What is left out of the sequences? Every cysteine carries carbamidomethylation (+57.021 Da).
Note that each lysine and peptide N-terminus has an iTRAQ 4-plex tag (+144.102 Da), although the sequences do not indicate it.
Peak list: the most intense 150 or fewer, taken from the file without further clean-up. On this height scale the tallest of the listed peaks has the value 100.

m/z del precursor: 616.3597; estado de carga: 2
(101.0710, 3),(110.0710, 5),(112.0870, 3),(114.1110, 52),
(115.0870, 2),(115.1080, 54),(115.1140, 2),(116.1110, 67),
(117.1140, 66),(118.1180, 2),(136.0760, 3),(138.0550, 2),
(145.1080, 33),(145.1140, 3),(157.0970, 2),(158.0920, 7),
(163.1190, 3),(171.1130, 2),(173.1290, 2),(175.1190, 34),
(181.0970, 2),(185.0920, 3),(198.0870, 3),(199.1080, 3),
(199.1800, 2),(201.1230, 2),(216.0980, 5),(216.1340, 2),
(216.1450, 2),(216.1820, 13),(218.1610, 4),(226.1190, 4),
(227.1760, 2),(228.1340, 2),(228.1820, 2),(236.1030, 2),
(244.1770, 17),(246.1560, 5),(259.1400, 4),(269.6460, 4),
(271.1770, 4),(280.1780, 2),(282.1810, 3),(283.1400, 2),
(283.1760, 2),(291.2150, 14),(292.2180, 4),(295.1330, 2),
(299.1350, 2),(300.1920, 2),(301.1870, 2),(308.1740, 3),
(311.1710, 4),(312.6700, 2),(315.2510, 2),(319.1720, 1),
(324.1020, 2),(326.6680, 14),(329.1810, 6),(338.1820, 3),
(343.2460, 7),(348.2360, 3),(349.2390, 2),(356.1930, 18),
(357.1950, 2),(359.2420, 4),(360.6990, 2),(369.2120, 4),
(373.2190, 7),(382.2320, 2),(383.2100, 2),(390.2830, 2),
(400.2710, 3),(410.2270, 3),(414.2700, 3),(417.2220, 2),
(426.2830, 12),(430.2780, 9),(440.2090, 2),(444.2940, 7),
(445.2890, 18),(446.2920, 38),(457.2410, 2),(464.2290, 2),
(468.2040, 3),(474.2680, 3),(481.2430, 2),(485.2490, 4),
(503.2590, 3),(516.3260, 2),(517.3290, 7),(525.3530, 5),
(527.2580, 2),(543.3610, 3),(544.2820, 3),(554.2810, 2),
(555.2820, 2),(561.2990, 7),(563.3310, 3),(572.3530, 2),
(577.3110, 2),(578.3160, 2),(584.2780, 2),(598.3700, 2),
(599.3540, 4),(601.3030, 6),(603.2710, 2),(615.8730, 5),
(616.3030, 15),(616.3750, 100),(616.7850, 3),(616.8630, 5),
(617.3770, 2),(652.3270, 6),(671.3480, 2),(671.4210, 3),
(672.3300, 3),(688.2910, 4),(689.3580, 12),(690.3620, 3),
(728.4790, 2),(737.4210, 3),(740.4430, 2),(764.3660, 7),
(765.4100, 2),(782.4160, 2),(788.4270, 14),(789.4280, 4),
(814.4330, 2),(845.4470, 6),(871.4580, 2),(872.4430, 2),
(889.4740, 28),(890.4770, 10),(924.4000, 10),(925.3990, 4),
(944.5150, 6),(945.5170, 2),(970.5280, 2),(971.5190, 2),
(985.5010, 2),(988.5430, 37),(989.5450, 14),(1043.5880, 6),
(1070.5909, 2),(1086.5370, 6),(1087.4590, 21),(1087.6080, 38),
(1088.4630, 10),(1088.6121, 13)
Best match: VVTVQSTPTR
Chance of being right: 99%
Could also be: -
Elemental formula: C50[13C]3H94N15[15N]O17
Matched intensity: 51%
Bonds covered: 8 of 9
Protein: Cilia- and flagella-associated protein 69 (Cfap69, Q8BH53)
Protein's organism: Mus musculus
Ions assigned: 101.07: imm(Q), 112.09: imm(R-NH3), 114.11: reporter ion, 115.11: reporter ion, 115.11: reporter ion, 116.11: reporter ion, 117.11: reporter ion, 118.12: reporter ion isotope, 145.11: cleaved tag, 158.09: y1-NH3, 175.12: y1, 216.18: a1, 244.18: b1, 259.14: y2-NH3, 282.18: VTV-H2O internal, 300.19: VTV internal, 311.17: TVQ-H2O internal, 315.25: a2, 329.18: TVQ internal, 343.25: b2, 356.19: y3-NH3, 357.20: y3-NH3 isotope, 373.22: y3, 426.28: b3-H2O, 444.29: b3, 457.24: y4-NH3, 474.27: y4, 525.35: b4-H2O, 543.36: b4, 561.30: y5, 671.35: y6-H2O, 671.42: b5, 672.33: y6-NH3, 689.36: y6, 690.36: y6 isotope, 740.44: b6-H2O, 788.43: y7, 789.43: y7 isotope, 871.46: y8-H2O, 872.44: y8-NH3, 889.47: y8, 890.48: y8 isotope, 970.53: y9-H2O, 971.52: y9-NH3, 988.54: y9, 989.55: y9 isotope

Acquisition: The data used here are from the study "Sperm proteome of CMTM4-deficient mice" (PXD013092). Source organism: Mus musculus. Experimental condition: material: sperm; itraq mix: Cmtm4 knockout and wild type. The digest was prepared with trypsin. Data acquired on Q Exactive.